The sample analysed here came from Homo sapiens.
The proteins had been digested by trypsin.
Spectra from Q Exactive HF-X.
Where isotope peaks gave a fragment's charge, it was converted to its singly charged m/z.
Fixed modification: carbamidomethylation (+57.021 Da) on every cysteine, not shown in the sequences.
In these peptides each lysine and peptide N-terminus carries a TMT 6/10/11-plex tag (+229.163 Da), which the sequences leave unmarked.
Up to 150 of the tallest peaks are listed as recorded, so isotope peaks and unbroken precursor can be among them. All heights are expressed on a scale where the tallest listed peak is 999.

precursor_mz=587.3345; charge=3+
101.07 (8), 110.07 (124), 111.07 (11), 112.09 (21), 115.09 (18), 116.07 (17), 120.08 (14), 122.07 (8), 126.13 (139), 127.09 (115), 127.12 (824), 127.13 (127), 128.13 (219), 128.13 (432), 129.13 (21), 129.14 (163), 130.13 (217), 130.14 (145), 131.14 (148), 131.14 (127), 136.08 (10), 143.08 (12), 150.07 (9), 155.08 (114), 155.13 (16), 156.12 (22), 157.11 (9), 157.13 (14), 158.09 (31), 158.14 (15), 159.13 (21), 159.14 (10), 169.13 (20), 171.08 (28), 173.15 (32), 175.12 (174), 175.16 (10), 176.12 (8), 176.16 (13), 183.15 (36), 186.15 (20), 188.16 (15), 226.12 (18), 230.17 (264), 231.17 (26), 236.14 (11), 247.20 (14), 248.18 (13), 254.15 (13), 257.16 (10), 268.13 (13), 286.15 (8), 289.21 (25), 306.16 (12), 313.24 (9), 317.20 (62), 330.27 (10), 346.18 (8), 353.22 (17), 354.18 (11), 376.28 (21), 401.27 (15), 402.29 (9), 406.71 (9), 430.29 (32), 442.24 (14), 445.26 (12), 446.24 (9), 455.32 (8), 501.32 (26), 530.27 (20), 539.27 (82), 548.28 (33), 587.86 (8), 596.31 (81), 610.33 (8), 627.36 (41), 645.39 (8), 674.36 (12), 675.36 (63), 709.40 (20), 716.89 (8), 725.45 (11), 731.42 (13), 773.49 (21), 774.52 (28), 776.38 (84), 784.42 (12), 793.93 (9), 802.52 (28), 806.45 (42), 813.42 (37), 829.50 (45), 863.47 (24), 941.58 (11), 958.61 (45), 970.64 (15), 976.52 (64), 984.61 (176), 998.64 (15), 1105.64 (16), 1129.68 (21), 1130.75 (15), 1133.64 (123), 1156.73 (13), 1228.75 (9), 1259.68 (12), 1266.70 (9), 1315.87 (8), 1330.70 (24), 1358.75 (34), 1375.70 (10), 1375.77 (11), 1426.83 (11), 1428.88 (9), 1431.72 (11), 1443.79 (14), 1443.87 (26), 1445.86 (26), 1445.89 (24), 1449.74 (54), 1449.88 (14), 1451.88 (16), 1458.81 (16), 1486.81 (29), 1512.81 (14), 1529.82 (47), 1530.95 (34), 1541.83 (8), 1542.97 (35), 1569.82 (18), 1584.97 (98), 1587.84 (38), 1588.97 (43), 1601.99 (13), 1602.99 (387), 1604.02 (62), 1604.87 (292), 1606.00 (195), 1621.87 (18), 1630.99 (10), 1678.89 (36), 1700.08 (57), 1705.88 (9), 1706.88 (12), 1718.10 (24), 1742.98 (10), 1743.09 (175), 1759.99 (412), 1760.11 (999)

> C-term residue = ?
Arginine, written R.

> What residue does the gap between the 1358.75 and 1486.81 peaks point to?
For a gap of 128.06, the match is glutamine (Q), with residue mass 128.06.

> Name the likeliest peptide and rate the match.
SIACDKPQQVR
Probability: 99%

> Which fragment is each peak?
175.12 = y1; 627.36 = y5; 984.61 = y6; 1259.68 = y8; 1330.70 = y9; 1443.79 = y10; 317.20 = b1; 430.29 = b2; 501.32 = b3; 776.38 = b5; 1133.64 = b6; 1358.75 = b8; 1486.81 = b9; 157.11 = y1-H2O; 158.09 = y1-NH3; 257.16 = y2-NH3; 610.33 = y5-NH3; 289.21 = a1; 402.29 = a2; 1105.64 = a6; 1458.81 = a9; 1759.99 = precursor; 101.07 = imm. Q; 112.09 = imm. R-NH3; 230.17 = whole tag; 126.13 = tag reporter; 127.12 = tag reporter; 127.13 = tag reporter; 128.13 = tag reporter; 128.13 = tag reporter; 129.13 = tag reporter; 129.14 = tag reporter; 130.13 = tag reporter; 130.14 = tag reporter; 131.14 = tag reporter; 131.14 = tag reporter; 176.12 = y1 13C; 231.17 = whole tag 13C

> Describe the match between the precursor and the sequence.
0.0 ppm, based on a calculated m/z of 587.3345.

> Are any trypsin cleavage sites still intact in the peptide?
No, none.